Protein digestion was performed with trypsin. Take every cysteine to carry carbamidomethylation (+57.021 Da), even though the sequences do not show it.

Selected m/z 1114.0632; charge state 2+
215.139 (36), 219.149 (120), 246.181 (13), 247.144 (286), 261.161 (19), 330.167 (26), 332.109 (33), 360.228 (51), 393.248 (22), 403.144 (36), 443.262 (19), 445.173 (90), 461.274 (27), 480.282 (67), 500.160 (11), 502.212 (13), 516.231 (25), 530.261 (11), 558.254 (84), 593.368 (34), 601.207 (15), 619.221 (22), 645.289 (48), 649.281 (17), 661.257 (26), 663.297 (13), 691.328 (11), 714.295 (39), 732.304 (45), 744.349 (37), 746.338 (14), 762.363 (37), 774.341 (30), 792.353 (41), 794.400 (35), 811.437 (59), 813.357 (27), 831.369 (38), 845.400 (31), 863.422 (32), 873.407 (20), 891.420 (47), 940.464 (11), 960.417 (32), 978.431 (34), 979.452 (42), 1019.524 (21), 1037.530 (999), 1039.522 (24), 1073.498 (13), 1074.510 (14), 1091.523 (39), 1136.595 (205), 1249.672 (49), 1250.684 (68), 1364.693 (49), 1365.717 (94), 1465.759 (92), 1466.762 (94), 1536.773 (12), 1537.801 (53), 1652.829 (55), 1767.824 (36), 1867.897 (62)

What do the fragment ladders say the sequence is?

With m/z 1114.0632 and charge 2+, the precursor has a neutral mass of 2226.112 Da.

y ions in order from the C-terminus, measured from water plus a proton (19.018):
y2 246.181: +227.163 = perhaps K + V (order unknown)
y3 393.248: +147.067 = F
y4 480.282: +87.034 = S
y5 593.368: +113.086 = L/I
y 811.437: +218.069 = perhaps A + M(+15.99), or M + S (order unknown)
y 940.464: +129.027 = E
y 1037.530: +97.066 = P
y 1136.595: +99.065 = V
y 1249.672: +113.077 = L/I
y 1364.693: +115.021 = D
y 1465.759: +101.066 = T
y 1867.897: +402.138 = a gap, not read here
MH+ minus the last y ion: 359.22 = a gap, not read here

b ions: N-terminus first, starting mass one proton (1.007):
b2 247.144: +246.137 = perhaps F + V (order unknown)
b3 360.228: +113.084 = L/I
b4 461.274: +101.046 = T
b6 691.328: +230.054 = tentatively D + D
b7 762.363: +71.035 = A
b8 863.422: +101.059 = T
b9 978.431: +115.009 = D
b10 1091.523: +113.092 = L/I

Reading, N- to C-terminus: <246.137>LT<230.054>ATDLVPE<218.069>LSF<227.163> (unresolved stretches are given as masses). I and L are not distinguished.

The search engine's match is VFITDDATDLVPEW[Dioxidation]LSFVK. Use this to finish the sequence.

Gap 246.137 -> VF (246.137)
Gap 230.054 -> DD (230.054)
Gap 218.069 -> W[Dioxidation] (218.069)
Gap 227.163 -> VK (227.163)
Whole peptide: calculated 2226.110 Da, measured 2226.112.

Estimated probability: 0.90
Fragment ions: 246.181 -> y2, 393.248 -> y3, 480.282 -> y4, 593.368 -> y5, 811.437 -> y6, 940.464 -> y7, 1037.530 -> y8, 1136.595 -> y9, 1249.672 -> y10, 1364.693 -> y11, 1465.759 -> y12, 1536.773 -> y13, 1867.897 -> y16, 247.144 -> b2, 360.228 -> b3, 461.274 -> b4, 691.328 -> b6, 762.363 -> b7, 863.422 -> b8, 978.431 -> b9, 1091.523 -> b10, 794.400 -> y6-NH3, 1019.524 -> y8-H2O, 443.262 -> b4-H2O, 744.349 -> b7-H2O, 845.400 -> b8-H2O, 960.417 -> b9-H2O, 1073.498 -> b10-H2O, 219.149 -> a2, 215.139 -> internal IT, 261.161 -> internal FI, 330.167 -> internal ITD, 332.109 -> internal TDD, 403.144 -> internal TDDA, 445.173 -> internal PEW[Dioxidation], 558.254 -> internal PEW[Dioxidation]L, 645.289 -> internal PEW[Dioxidation]LS, 792.353 -> internal PEW[Dioxidation]LSF, 1074.510 -> b10-H2O 13C, 1250.684 -> y10 13C, 1466.762 -> y12 13C